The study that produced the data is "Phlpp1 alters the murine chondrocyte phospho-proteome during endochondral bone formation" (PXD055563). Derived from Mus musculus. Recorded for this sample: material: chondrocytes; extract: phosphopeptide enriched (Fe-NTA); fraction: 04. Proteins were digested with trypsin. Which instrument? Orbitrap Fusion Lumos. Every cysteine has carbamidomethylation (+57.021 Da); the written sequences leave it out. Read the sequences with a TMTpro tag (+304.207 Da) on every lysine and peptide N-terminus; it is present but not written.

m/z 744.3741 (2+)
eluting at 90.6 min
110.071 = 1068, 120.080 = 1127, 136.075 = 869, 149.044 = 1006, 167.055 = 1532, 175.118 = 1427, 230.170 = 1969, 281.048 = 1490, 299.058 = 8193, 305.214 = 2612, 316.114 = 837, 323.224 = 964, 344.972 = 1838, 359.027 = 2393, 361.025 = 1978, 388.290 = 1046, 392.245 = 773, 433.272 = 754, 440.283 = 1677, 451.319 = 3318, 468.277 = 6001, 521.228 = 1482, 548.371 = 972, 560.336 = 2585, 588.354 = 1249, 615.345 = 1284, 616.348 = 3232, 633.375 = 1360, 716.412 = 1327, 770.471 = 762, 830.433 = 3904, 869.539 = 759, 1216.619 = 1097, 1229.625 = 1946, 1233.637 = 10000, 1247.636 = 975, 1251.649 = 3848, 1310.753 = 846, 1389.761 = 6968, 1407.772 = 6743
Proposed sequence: SVS[+79.9663]PLVWCR (prob. 90%)
PTMs: phosphorylation on S3
Formula: C57[13C]7H104N15[15N]2O19PS
Monoisotopic mass: 1486.7328 Da
Mass error: +0.6 ppm
Explained intensity: 15%
Backbone bonds with an ion: 4 of 8
Protein: SLAIN motif-containing protein 2 (Slain2, Q8CI08)
Protein positions: 145-153
Observed mass: 1486.734 Da
Residues whose order the peaks leave open: V2-S3, P4-V6, W7-C8
Fragment matches:
  175.12 y1
  305.21 tag ion
  392.25 b1
  521.23 y3
  560.34 b3-H3PO4
  770.47 b5-H3PO4
  830.43 y6
  869.54 b6-H3PO4